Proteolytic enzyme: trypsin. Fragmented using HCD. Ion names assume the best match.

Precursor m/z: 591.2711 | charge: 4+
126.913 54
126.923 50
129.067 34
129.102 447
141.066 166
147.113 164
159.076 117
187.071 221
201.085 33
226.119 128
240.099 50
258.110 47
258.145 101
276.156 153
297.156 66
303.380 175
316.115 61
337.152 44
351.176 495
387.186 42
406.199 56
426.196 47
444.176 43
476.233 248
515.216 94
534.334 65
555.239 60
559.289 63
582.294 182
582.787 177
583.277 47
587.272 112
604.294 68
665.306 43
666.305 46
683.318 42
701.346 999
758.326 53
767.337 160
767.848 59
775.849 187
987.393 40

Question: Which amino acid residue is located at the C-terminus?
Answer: Lysine, written K.

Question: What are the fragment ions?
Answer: y1+ +K at 147.113; y2+ +E at 276.156; y4+ +AE at 476.233; y5+ +Q at 604.294; y6+ +P at 701.346; y6++ at 351.176; b2+ +AD at 187.071; b3+ +E at 316.115; b4+ +Q at 444.176; b5+ +A at 515.216; b7+ +KD at 758.326; b9+ +ND at 987.393; b14++ at 767.337; y1-H2O+ at 129.102; y2-H2O+ at 258.145; y3-H2O+ at 387.186; y5-NH3+ at 587.272; y7-H2O++ at 406.199; a2+ at 159.076; int. AE at 201.085; int. QP at 226.119; int. EQ-H2O at 240.099; int. EQ at 258.110; int. PQA at 297.156; int. PQAE at 426.196; int. PQAEE at 555.239

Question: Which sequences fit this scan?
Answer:
* ADEQAKDNDKTSTEQPQAEEK - 99%

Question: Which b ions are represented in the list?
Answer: b2, b3, b4, b5, b7, b9 and b14.